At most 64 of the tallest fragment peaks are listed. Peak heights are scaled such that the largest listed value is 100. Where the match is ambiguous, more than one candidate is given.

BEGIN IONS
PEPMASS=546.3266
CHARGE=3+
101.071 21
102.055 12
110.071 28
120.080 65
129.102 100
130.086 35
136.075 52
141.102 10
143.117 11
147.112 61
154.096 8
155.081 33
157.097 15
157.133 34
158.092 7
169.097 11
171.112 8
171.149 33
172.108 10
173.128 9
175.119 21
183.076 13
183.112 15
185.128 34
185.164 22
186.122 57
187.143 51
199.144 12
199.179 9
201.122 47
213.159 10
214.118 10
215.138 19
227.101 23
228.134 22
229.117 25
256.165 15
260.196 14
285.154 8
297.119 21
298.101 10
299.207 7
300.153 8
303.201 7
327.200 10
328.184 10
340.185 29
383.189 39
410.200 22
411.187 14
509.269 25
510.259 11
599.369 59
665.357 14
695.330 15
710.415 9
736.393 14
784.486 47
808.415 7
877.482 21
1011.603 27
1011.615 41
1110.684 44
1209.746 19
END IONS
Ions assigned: 129.102 = y(1)-H2O; 147.112 = y(1); 599.369 = y(5); 187.143 = y(3)++; 784.486 = y(7); 1110.684 = y(11); 1011.615 = y(10); 130.086 = y(1)-NH3; 340.185 = internal-PEL; 509.269 = b(5)-H2O; 228.134 = internal-VGA; 410.200 = b(4)-H2O; 101.071 = a(1); 297.119 = b(3)-H2O; 1209.746 = y(12); 256.165 = internal-VVG; 260.196 = y(2); 665.357 = b(7)-H2O; 411.187 = b(4)-NH3; 736.393 = b(8)-H2O; 183.076 = b(2)-NH3; 102.055 = immonium E; 510.259 = b(5)-NH3; 328.184 = internal-DIV; 298.101 = b(3)-NH3; 172.108 = a(2); 327.200 = internal-VVGA; 300.153 = internal-ADI; 285.154 = internal-GAVG
Peptide call: QADIVVGAVGKPELIK, secure
Molecular formula: C74H129N19O22
Calculated mass: 1635.9560 Da
Backbone bonds with an ion: 8 of 15
Measured neutral mass: 1635.958 Da

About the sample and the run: enzyme=trypsin. The mass spectrometer used for acquisition was Q Exactive. Charge deconvolution was applied to those fragments whose charge was readable.